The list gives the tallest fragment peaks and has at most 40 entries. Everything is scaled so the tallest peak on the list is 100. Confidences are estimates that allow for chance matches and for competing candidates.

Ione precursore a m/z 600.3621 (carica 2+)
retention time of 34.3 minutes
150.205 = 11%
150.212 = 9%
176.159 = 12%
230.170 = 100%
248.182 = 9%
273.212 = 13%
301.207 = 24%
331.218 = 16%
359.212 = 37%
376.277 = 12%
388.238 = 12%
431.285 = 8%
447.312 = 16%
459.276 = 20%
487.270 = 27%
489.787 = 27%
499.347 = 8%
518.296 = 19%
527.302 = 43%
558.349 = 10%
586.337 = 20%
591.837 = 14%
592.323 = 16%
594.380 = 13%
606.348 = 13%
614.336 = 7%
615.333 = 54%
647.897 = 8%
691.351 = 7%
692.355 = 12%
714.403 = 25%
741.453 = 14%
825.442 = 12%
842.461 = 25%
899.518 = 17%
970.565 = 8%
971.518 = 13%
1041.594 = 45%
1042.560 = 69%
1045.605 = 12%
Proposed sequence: [+229.1629]-ASAFFK[+229.1629]A
Posterior probability: 0.99
Other candidates: nothing close
Modified residues: a TMT 6/10/11-plex tag on the N-terminus and a TMT 6/10/11-plex tag on K6; Error: -1.6 ppm; Explained intensity: 30%; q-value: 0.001; Measured neutral mass: 1198.710 Da; Peptide ends: one end was not made by the enzyme; Residues the ladder does not order: K6-A7
Annotated peaks: cleaved tag = 230.170, a1 = 273.212, b1 = 301.207, b2 = 388.238, a3 = 431.285, y2 = 447.312, b3 = 459.276, y3 = 594.380, b4 = 606.348, y4 = 741.453, y6 = 899.518

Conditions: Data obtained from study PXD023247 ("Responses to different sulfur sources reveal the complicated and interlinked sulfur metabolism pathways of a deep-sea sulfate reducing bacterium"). Source organism: Oceanidesulfovibrio marinus. Recorded for this sample: run type: fraction series; strain: CS1; material: cells. enzyme=trypsin. These are HCD spectra acquired on Q Exactive Plus.